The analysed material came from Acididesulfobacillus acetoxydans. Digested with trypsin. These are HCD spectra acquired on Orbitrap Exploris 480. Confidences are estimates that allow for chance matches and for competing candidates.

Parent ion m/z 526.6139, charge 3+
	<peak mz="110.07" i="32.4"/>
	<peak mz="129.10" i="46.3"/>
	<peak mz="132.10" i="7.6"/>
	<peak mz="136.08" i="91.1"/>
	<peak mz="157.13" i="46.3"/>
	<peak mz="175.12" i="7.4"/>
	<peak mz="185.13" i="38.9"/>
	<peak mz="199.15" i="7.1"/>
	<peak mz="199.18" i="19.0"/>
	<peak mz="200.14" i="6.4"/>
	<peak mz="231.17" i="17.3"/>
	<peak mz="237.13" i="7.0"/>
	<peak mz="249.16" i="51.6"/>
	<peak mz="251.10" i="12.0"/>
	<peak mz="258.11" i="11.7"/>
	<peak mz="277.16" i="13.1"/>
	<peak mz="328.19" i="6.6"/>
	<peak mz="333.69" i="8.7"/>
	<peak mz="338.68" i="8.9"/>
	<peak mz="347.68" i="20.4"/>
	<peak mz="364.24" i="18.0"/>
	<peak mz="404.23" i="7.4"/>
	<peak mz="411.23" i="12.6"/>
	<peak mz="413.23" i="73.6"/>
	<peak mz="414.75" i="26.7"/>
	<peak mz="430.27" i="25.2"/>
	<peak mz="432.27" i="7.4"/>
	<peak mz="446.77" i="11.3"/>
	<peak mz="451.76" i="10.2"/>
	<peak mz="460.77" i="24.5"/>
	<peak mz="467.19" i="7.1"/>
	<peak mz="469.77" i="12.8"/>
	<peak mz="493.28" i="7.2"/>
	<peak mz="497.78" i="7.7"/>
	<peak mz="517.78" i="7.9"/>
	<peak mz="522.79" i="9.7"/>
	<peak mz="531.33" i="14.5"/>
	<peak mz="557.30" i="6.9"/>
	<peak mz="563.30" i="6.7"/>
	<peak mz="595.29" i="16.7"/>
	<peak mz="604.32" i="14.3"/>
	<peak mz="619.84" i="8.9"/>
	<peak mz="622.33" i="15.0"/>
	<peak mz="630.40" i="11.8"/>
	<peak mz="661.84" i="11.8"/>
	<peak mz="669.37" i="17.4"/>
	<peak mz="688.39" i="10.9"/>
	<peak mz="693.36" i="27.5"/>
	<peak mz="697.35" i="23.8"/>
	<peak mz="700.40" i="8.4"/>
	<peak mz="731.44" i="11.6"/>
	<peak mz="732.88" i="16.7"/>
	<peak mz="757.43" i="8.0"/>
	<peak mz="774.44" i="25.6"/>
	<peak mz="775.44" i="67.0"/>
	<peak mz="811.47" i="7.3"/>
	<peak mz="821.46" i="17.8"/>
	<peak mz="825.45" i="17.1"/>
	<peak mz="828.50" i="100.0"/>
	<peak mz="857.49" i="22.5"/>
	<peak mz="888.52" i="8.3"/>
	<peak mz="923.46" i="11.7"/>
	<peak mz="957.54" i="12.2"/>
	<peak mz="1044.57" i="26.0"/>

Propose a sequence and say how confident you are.
1. LAADYSEPTVVREK, high

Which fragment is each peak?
{"y7": 828.50, "immonium Y": 136.08, "y1-H2O": 129.10, "a2": 157.13, "b2": 185.13, "y7 2+": 414.75, "y9": 1044.57, "y12 2+": 697.35, "y13 2+": 732.88, "y4": 531.33, "y10 2+": 604.32, "y8": 957.54, "y11 2+": 661.84, "y5": 630.40, "internal-AAD": 258.11, "y6": 731.44, "y9 2+": 522.79, "y7-NH3": 811.47}
Probably co-isolated: LLHEEAKVL [z=2] - y1 132.10, y2 231.17, b3 364.24, b4 493.28, b5 622.33, y6 688.39, b6 693.36, b7 821.46, y7 825.45